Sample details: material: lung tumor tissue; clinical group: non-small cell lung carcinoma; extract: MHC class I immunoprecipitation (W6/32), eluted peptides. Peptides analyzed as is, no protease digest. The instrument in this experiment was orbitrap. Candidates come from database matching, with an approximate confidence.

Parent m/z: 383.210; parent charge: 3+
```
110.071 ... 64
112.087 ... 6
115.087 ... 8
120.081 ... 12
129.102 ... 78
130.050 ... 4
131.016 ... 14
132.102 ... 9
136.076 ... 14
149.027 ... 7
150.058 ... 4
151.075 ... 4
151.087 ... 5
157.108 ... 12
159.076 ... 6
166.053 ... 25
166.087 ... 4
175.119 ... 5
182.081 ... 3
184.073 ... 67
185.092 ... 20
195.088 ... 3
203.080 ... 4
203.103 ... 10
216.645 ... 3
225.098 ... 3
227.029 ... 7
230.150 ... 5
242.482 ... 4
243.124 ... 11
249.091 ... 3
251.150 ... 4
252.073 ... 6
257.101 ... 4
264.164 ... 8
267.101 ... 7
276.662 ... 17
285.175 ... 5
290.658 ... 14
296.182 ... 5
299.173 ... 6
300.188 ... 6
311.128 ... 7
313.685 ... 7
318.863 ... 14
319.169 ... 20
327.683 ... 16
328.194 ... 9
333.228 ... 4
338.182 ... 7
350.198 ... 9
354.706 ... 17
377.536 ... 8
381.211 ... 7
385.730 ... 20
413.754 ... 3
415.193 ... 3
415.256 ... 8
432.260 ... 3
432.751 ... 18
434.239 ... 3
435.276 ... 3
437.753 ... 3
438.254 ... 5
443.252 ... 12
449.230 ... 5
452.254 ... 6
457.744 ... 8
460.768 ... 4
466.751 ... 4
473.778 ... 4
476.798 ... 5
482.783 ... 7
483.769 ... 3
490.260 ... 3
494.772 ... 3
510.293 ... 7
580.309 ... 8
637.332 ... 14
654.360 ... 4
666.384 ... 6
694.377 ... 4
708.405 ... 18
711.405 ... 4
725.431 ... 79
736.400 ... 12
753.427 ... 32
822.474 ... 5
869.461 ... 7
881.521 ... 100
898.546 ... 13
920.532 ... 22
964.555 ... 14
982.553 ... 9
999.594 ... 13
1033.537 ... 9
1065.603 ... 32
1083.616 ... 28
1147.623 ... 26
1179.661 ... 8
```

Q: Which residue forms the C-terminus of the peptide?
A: Methionine, i.e. M.

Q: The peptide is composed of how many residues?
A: Number of residues: 9.

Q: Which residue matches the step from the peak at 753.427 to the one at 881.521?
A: Between the peaks lies a gap of 128.094, matching lysine (K), for which the residue mass is 128.095.

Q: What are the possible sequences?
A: RRFHGVKTM[+15.9949]
Confidence in the match: almost certain

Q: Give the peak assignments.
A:
  110.07 immonium H
  112.09 immonium R-NH3
  120.08 immonium F
  157.11 b2++
  166.05 y1
  203.10 y2-CH4SO
  249.09 y2-H2O
  267.10 y2
  290.66 b4-NH3++
  296.18 b2-NH3
  299.17 b4++
  319.17 b5-NH3++
  327.68 b5++
  377.54 p-NH3+++
  432.26 b7-H2O++
  432.75 b7-NH3++
  443.25 b3-NH3
  482.78 b8-H2O++
  580.31 b4-NH3
  637.33 b5-NH3
  654.36 b5
  725.43 a6
  736.40 b6-NH3
  753.43 b6
  881.52 b7
  964.56 b8-H2O